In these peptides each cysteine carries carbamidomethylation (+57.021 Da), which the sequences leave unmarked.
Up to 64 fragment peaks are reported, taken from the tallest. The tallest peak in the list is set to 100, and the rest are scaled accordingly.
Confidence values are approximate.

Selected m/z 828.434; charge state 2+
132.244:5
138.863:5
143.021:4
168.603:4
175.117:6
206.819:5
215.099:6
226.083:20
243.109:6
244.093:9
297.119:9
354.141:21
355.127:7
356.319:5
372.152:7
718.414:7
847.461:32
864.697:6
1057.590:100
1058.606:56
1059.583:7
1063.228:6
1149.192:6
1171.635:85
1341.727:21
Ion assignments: 175.117 = y1, 226.083 = b2-H2O, 243.109 = int. NAG, 244.093 = b2, 297.119 = b3-H2O, 354.141 = b4-H2O, 355.127 = b4-NH3, 372.152 = b4, 718.414 = y6, 847.461 = y7, 1057.590 = y9, 1171.635 = y10, 1341.727 = y12
Proposed peptides:
  ENAGLNPIETVTELR	near certain
Share of listed intensity explained: 74%
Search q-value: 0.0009
Measured neutral mass: 1654.853 Da
Order not shown by the fragments: E1-N2, P7-I8, T10-L14

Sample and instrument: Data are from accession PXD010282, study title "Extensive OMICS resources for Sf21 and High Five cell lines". Organisms in this study: Spodoptera frugiperda and Trichoplusia ni. Conditions of this sample: strain: High Five; material: cells; extract: tryptic peptides, high pH reversed-phase prefractionated; method: MaxQuant Andromeda peak list, HCD FTMS. Peptides were produced with trypsin as the protease. Processing: isotope clusters collapsed and converted to charge 1; other peaks left as measured.